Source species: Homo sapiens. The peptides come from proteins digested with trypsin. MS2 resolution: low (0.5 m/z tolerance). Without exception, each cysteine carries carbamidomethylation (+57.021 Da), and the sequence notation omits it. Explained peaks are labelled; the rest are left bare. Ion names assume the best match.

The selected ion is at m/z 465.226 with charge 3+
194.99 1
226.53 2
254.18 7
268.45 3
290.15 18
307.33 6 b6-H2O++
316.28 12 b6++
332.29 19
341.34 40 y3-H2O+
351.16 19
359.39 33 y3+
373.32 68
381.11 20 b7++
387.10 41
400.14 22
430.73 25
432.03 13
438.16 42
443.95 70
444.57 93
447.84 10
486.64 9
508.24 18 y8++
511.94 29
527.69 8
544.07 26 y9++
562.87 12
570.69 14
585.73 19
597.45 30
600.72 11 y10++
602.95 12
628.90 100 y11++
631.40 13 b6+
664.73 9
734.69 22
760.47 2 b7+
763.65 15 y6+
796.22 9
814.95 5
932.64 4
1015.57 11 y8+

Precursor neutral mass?
The neutral mass is 1392.656 Da, from (m/z − 1.00728) × 3.

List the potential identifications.
HGLAHDEM[Oxidation]KSPR, probability 0.99

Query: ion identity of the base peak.
Assignment for m/z 628.90: y11++, i.e. the last 11 residues (GLAHDEMKSPR), charge 2+.

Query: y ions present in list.
y3, y6, y8, y9, y10 and y11.

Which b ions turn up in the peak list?
b6 and b7.